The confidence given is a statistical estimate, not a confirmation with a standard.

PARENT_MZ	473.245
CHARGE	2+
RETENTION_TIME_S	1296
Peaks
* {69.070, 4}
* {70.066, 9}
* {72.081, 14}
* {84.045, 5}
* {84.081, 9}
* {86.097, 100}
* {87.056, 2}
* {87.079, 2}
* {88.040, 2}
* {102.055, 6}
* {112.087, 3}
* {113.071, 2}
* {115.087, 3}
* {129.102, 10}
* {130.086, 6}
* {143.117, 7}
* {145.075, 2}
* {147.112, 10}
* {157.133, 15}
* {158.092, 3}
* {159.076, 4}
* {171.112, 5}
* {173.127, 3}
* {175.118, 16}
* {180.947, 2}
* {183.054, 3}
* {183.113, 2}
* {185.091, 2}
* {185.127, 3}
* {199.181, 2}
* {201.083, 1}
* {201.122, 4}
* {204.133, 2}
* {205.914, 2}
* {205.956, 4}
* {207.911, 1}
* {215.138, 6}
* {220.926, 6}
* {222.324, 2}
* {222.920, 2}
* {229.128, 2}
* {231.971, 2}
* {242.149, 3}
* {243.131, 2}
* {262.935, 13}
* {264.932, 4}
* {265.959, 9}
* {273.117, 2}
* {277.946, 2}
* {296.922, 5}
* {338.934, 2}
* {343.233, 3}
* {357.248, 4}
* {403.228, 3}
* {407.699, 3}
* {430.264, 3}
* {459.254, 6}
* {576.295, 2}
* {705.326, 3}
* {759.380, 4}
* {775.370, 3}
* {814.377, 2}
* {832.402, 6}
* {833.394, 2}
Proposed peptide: IGTEDSPVK (98%)
Mods: none | Molecular formula: C40H68N10O16 | Calculated monoisotopic mass: 944.4815 Da | Source protein: MoaD/ThiS family protein (NITMOv2_1868, A0A0K2GBG1) | Species: Nitrospira moscoviensis
Interpreted peaks: 70.066 is imm P | 72.081 is imm V | 84.045 is imm E-H2O | 84.081 is imm K-NH3 | 86.097 is imm L/I | 88.040 is imm D | 102.055 is imm E | 129.102 is y1-H2O | 130.086 is y1-NH3 | 143.117 is a2 | 147.112 is y1 | 159.076 is GT internal | 171.112 is b2 | 185.091 is SP internal | 343.233 is y3 | 407.699 is y8-H2O(2+) | 430.264 is y4 | 832.402 is y8

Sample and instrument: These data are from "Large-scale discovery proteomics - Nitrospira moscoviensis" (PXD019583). The specimen is from Nitrospira moscoviensis. Recorded for this sample: run type: fraction series; strain: M-1; genome: NZ_CP011801.1; material: cells; medium: NOB mineral salts medium with nitrite; setting: membrane bioreactor, steady state; extract: soluble protein fraction, high pH reversed-phase fractionated; fraction: high pH fraction 1. The protein sample was treated with trypsin for digestion. Spectra from Q Exactive.